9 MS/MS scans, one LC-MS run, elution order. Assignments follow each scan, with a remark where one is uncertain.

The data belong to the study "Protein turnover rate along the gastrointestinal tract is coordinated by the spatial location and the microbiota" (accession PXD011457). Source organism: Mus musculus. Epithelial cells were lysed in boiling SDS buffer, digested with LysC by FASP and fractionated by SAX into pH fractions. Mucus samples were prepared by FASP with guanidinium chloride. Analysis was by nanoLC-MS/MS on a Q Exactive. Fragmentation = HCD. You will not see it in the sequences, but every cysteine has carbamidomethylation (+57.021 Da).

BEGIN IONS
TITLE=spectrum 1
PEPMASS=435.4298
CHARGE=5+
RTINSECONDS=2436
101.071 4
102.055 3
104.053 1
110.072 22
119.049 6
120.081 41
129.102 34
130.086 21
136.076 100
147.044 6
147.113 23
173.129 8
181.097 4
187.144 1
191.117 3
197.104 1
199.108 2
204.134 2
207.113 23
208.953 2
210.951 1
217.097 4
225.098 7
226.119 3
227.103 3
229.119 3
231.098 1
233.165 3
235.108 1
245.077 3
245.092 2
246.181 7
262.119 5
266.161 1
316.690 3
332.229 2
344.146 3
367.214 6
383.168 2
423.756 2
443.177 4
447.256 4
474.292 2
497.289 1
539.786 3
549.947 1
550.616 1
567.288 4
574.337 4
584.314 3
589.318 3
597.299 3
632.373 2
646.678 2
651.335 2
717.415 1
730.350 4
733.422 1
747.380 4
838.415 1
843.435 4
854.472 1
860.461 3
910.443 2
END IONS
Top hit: AYQDRLAYLHSHKDEVVK selected as M+1, 98%
Modifications: none; Backbone bonds with an ion: 10 of 17; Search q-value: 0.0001; Order taken from the database: A1-Y2, Q3-L6, A7-L9, H10-S11
Matched peaks: 147.113 (y1 +K), 246.181 (y2 +V), 173.129 (y3++ +V), 474.292 (y4 +E), 589.318 (y5 +D), 717.415 (y6 +K), 854.472 (y7 +H), 539.786 (y9++ +HS), 646.678 (y16+++), 235.108 (b2 +AY), 747.380 (b6), 129.102 (y1-H2O), 130.086 (y1-NH3), 217.097 (b2-H2O), 730.350 (b6-NH3), 207.113 (a2), 197.104 (HS-CO internal), 225.098 (HS internal), 229.119 (EV internal), 245.077 (DE internal), 266.161 (HK internal), 344.146 (DEV internal), 101.071 (Imm-Q), 102.055 (Imm-E), 110.072 (Imm-H), 136.076 (Imm-Y)

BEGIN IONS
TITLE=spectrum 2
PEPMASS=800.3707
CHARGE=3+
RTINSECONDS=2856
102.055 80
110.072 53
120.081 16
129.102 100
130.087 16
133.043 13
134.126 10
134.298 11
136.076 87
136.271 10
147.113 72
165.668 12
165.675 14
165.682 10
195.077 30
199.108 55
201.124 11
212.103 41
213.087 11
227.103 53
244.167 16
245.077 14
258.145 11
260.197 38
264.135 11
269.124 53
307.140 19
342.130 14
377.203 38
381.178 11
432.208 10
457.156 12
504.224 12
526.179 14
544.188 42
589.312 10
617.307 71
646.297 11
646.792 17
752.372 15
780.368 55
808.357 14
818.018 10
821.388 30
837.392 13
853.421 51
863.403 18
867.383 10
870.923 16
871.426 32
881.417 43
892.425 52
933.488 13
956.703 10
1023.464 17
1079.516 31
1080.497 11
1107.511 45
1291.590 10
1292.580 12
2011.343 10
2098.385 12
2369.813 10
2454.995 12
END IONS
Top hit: RSEMLYTPEPNGMASEEVTEK selected as M+1, 95%
Modifications: none; Backbone bonds with an ion: 11 of 20; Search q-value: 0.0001; Order taken from the database: R1-M4, P8-E9, P10-N11, S15-V18, T19-E20
Matched peaks: 147.113 (y1 +K), 377.203 (y3 +TE), 821.388 (y7), 892.425 (y8 +A), 1023.464 (y9 +M), 1080.497 (y10 +G), 1291.590 (y12 +PN), 646.297 (y12++), 504.224 (b4), 617.307 (b5 +L), 780.368 (b6 +Y), 881.417 (b7 +T), 1107.511 (b9 +PE), 129.102 (y1-H2O), 130.087 (y1-NH3), 258.145 (y2-H2O), 863.403 (b7-H2O), 432.208 (b7-H2O++), 589.312 (a5), 752.372 (a6), 853.421 (a7), 1079.516 (a9), 269.124 (PNG internal), 102.055 (Imm-E), 136.076 (Imm-Y), 646.792 (y12++ isotope)

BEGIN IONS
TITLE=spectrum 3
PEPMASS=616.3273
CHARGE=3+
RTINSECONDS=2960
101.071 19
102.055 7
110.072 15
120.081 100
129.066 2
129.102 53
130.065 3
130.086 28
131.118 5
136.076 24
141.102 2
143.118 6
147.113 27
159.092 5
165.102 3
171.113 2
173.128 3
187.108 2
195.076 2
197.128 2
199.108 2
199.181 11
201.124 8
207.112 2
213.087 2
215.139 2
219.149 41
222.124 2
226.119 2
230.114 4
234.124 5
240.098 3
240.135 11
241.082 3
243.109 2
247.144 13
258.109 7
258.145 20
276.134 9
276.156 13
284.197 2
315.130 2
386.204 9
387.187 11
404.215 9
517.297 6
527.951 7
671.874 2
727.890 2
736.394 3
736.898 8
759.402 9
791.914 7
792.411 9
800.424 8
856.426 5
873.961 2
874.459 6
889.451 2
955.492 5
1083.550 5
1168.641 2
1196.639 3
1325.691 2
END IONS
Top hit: VFQESLRNIGGQIQEK selected as M+1, 45%; VFQ(deam)ESLRNIGGQIQEK, 35%; VFQESLRN(deam)IGGQIQEK, 5%
Matched peaks for the first candidate: 147.113 (y1 +K), 276.156 (y2 +E), 404.215 (y3 +Q), 517.297 (y4 +I), 759.402 (y7 +GGQ), 671.874 (y12++), 736.394 (y13++ +E), 800.424 (y14++ +Q), 873.961 (y15++ +F), 247.144 (b2 +VF), 129.102 (y1-H2O), 130.086 (y1-NH3), 258.145 (y2-H2O), 386.204 (y3-H2O), 387.187 (y3-NH3), 727.890 (y13-NH3++), 791.914 (y14-NH3++), 219.149 (a2), 143.118 (IG-CO internal), 171.113 (IG internal), 173.128 (SL-CO internal), 201.124 (SL internal), 230.114 (QE-CO internal), 240.098 (QE-H2O internal), 243.109 (GGQ internal), 258.109 (QE internal), 276.134 (FQ internal), 101.071 (Imm-Q), 102.055 (Imm-E), 120.081 (Imm-F), 736.898 (y13++ isotope), 792.411 (y14-NH3++ isotope), 874.459 (y15++ isotope)

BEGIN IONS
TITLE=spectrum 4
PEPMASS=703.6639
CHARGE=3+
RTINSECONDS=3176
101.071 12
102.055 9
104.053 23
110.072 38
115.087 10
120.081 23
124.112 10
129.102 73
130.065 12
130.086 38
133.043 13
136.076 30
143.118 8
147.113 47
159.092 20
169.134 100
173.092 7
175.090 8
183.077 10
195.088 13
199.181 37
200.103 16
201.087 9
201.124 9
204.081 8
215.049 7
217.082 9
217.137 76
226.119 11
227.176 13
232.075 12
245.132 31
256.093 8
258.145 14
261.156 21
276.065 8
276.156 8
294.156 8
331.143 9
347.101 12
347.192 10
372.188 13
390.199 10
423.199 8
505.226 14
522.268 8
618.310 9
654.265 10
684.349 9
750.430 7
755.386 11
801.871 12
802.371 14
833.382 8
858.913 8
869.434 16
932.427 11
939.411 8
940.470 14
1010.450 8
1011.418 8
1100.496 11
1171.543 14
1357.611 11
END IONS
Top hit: IMAQMSEMQRHFIDENK selected as M+1, 90%
Modifications: none; Backbone bonds with an ion: 6 of 16; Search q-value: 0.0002; Order taken from the database: I1-M2, A3-F12
Matched peaks: 147.113 (y1 +K), 261.156 (y2 +N), 390.199 (y3 +E), 505.226 (y4 +D), 618.310 (y5 +I), 932.427 (y15++), 245.132 (b2 +IM), 129.102 (y1-H2O), 130.086 (y1-NH3), 372.188 (y3-H2O), 217.137 (a2), 331.143 (MAQ internal), 101.071 (Imm-Q), 102.055 (Imm-E), 104.053 (Imm-M), 110.072 (Imm-H), 120.081 (Imm-F)

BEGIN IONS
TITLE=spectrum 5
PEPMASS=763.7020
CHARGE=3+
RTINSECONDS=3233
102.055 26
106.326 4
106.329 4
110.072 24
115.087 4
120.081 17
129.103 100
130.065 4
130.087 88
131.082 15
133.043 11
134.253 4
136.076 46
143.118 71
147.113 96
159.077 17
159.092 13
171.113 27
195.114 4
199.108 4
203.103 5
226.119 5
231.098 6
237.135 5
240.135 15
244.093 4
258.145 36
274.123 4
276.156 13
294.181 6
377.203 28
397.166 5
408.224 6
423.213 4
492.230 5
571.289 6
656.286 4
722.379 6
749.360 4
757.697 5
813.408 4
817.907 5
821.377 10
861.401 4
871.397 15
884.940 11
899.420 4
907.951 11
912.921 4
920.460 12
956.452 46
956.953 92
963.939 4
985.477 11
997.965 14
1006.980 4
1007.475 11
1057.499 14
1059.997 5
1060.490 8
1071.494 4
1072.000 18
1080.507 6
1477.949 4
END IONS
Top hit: AVTGPCRAAFPRWYYDTEK selected as M+1, 85%
Modifications: only the fixed ones; Backbone bonds with an ion: 6 of 18; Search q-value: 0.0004; Order taken from the database: A1-V2, T3-A8, A9-Y15
Matched peaks: 147.113 (y1 +K), 276.156 (y2 +E), 377.203 (y3 +T), 492.230 (y4 +D), 171.113 (b2 +AV), 813.408 (b8), 956.452 (b16++), 1006.980 (b17++ +T), 1071.494 (b18++ +E), 129.103 (y1-H2O), 130.087 (y1-NH3), 258.145 (y2-H2O), 408.224 (b5-H2O), 997.965 (b17-H2O++), 143.118 (a2), 757.697 (p-NH3+++), 131.082 (TG-CO internal), 159.077 (TG internal), 203.103 (TE-CO internal), 231.098 (TE internal), 102.055 (Imm-E), 120.081 (Imm-F), 133.043 (Imm-C(cam)), 136.076 (Imm-Y), 159.092 (Imm-W), 956.953 (b16++ isotope), 1007.475 (b17++ isotope), 1072.000 (b18++ isotope)

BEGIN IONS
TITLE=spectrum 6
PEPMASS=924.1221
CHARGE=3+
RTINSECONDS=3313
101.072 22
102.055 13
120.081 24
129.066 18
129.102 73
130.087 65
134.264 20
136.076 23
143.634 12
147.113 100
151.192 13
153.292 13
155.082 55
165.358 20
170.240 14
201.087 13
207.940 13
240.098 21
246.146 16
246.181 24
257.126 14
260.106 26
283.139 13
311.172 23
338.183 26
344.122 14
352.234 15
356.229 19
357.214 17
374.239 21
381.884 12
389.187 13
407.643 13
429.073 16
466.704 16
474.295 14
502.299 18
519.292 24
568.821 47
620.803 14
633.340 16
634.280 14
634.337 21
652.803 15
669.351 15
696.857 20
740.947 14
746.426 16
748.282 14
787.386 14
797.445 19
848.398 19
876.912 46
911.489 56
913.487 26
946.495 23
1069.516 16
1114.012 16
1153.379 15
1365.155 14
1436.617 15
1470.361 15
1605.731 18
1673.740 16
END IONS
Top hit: AGPGMVRKNPGVGNGDDEAAELMQQVK selected as M+2, 85%; AGPGMVRKNPGVGN(deam)GDDEAAELMQQVK selected as M+1, 15%
Modifications: none; Backbone bonds with an ion: 13 of 26; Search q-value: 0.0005; Order taken from the database: A1-G2, P3-G4, M5-R7, P10-G15, D16-A19, A20-E21
Matched peaks for the first candidate: 147.113 (y1 +K), 246.181 (y2 +V), 374.239 (y3 +Q), 502.299 (y4 +Q), 633.340 (y5 +M), 746.426 (y6 +L), 946.495 (y8 +AE), 129.066 (b2 +AG), 283.139 (b4 +PG), 669.351 (b7 +MVR), 797.445 (b8 +K), 911.489 (b9 +N), 696.857 (b15++), 129.102 (y1-H2O), 130.087 (y1-NH3), 356.229 (y3-H2O), 357.214 (y3-NH3), 1605.731 (b17-NH3), 101.072 (a2), 311.172 (PGVG internal), 344.122 (GNGD internal), 102.055 (Imm-E)

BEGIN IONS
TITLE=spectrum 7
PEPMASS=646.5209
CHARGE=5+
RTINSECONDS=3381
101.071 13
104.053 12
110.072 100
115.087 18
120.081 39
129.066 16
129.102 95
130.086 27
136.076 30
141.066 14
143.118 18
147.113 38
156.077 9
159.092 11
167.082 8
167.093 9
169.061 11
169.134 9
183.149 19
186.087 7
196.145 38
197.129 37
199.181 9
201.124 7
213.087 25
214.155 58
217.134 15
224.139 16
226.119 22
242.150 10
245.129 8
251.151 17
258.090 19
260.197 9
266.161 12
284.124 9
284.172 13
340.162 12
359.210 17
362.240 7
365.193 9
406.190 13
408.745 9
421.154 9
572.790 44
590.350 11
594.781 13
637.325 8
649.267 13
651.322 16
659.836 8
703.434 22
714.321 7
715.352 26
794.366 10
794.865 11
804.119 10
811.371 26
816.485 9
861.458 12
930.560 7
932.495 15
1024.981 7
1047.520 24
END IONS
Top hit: QLPNHRVLVMEGAGHPCYLDKPDEWHK selected as M+2, 60%
Matched peaks: 147.113 (y1 +K), 284.172 (y2 +H), 714.321 (y5 +DEW), 811.371 (y6 +P), 406.190 (y6++), 794.366 (y12++), 242.150 (b2 +QL), 129.102 (y1-H2O), 130.086 (y1-NH3), 266.161 (y2-H2O), 224.139 (b2-H2O), 365.193 (b6-NH3++), 101.071 (a1), 214.155 (a2), 186.087 (GAG internal), 421.154 (PCY internal), 649.267 (PCYLD internal), 104.053 (Imm-M), 110.072 (Imm-H), 136.076 (Imm-Y), 159.092 (Imm-W), 794.865 (y12++ isotope)

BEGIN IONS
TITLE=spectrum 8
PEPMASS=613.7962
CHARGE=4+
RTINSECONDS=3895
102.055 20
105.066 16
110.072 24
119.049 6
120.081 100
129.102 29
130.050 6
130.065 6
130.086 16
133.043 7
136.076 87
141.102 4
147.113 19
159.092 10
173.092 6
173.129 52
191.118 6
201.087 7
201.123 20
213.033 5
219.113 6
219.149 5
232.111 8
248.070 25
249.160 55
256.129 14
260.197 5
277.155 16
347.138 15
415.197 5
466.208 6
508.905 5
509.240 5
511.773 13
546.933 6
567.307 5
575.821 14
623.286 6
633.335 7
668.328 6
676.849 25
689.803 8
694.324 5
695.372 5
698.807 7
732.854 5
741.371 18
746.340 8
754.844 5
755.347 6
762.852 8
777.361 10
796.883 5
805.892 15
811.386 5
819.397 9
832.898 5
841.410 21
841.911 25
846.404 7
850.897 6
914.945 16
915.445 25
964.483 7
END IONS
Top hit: YISCVFAEESDLSRQYAREK selected as M+1, 99%
Modifications: only the fixed ones; Backbone bonds with an ion: 10 of 19; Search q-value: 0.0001; Order taken from the database: Y1-I2, S3-C4, L12-E19
Matched peaks: 147.113 (y1 +K), 575.821 (y9++), 633.335 (y10++ +D), 676.849 (y11++ +S), 741.371 (y12++ +E), 805.892 (y13++ +E), 841.410 (y14++ +A), 914.945 (y15++ +F), 964.483 (y16++ +V), 277.155 (b2 +YI), 623.286 (b5 +SCV), 129.102 (y1-H2O), 130.086 (y1-NH3), 567.307 (y9-NH3++), 732.854 (y12-NH3++), 796.883 (y13-H2O++), 832.898 (y14-NH3++), 249.160 (a2), 173.092 (AE-CO internal), 173.129 (IS-CO internal), 191.118 (FA-CO internal), 201.087 (AE internal), 201.123 (IS internal), 219.113 (FA internal), 248.070 (SC internal), 347.138 (SCV internal), 102.055 (Imm-E), 120.081 (Imm-F), 133.043 (Imm-C(cam)), 136.076 (Imm-Y), 841.911 (y14++ isotope), 915.445 (y15++ isotope)

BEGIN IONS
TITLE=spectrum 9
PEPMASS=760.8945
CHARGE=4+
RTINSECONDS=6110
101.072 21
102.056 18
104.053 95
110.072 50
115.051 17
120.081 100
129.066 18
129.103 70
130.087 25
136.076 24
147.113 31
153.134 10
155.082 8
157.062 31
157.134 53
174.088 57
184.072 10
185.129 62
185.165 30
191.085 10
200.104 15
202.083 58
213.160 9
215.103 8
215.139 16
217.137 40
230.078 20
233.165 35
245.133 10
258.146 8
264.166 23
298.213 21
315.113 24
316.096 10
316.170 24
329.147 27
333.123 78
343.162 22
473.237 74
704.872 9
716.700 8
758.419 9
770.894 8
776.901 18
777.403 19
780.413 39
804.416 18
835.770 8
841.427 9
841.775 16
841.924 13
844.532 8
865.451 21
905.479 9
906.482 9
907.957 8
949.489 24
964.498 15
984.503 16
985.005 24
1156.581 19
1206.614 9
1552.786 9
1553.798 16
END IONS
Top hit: NSMIALVDNLASKEPYYVRCIKPNDK selected as M+2, 90%
Modifications: only the fixed ones; Backbone bonds with an ion: 8 of 25; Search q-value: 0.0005; Order taken from the database: N1-S2, I4-L10, A11-S12, P15-K22, P23-D25
Matched peaks: 147.113 (y1 +K), 473.237 (y4 +PND), 1552.786 (y12), 776.901 (y12++), 841.427 (y13++ +E), 905.479 (y14++ +K), 984.503 (y16++ +AS), 202.083 (b2 +NS), 333.123 (b3 +M), 129.103 (y1-H2O), 130.087 (y1-NH3), 184.072 (b2-H2O), 315.113 (b3-H2O), 316.096 (b3-NH3), 174.088 (a2), 298.213 (IAL internal), 316.170 (MIA internal), 329.147 (VDN internal), 343.162 (DNL internal), 102.056 (Imm-E), 104.053 (Imm-M), 136.076 (Imm-Y), 777.403 (y12++ isotope), 841.924 (y13++ isotope), 985.005 (y16++ isotope), 1553.798 (y12 isotope)